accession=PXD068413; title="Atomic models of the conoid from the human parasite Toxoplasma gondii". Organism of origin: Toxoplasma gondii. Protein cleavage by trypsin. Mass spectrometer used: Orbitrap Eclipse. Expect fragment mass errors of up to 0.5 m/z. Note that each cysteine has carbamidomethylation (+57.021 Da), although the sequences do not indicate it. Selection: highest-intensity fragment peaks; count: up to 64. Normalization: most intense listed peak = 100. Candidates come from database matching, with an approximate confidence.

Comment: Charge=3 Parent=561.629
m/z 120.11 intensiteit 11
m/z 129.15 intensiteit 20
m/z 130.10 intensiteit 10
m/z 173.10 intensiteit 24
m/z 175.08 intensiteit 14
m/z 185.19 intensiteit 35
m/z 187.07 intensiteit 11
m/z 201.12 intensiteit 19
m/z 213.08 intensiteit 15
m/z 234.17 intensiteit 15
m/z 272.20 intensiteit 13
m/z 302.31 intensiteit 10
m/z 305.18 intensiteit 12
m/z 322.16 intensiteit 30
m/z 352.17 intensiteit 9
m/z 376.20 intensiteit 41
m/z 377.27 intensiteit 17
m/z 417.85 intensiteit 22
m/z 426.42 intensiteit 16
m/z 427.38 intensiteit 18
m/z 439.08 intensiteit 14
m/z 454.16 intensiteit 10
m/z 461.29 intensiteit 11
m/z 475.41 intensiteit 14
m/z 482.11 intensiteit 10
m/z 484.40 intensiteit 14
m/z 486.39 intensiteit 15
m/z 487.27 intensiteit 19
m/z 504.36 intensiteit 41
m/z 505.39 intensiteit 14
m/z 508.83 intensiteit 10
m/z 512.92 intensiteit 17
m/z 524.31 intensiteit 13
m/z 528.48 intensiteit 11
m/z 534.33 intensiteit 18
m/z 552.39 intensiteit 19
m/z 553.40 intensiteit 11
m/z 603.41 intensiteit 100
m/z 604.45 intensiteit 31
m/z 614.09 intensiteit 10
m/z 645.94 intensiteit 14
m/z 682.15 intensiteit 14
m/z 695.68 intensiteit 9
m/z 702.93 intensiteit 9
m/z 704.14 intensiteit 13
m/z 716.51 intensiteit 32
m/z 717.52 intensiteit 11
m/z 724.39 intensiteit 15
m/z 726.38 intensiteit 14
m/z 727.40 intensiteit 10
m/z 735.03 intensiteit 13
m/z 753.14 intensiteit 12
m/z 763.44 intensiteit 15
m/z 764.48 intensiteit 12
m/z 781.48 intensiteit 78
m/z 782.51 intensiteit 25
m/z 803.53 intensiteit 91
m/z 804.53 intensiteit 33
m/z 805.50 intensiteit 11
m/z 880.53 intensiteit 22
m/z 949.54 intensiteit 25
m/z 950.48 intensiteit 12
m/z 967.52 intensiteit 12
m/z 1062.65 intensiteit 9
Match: VDHSIGDGVSLVQAASK
Probability: 99%
Formula: C71H119N21O26 | Calculated monoisotopic mass: 1681.8635 Da | Matched intensity: 60% | Bonds covered: 11 of 16 | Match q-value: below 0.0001 | Precursor neutral mass: 1681.865 Da | Stretches of unproven order: V1-D2, S4-I5, G6-D7, S16-K17
Explained peaks: {"y1-H2O": 129.15, "y2": 234.17, "y6++": 302.31, "y3 or b6++": 305.18, "b3": 352.17, "y4": 376.20, "b10-H2O++": 475.41, "b10++": 484.40, "y5-H2O": 486.39, "y5": 504.36, "y5 M+1": 505.39, "a5": 524.31, "b5-H2O": 534.33, "b5": 552.39, "y6": 603.41, "y6 M+1": 604.45, "y7": 716.51, "y7 M+1": 717.52, "b7": 724.39, "y15++": 735.03, "b8-H2O": 763.44, "b8": 781.48, "b8 M+1": 782.51, "y8": 803.53, "y8 M+1": 804.53, "b9": 880.53, "b10-H2O": 949.54, "b10-H2O M+1": 950.48, "b10": 967.52}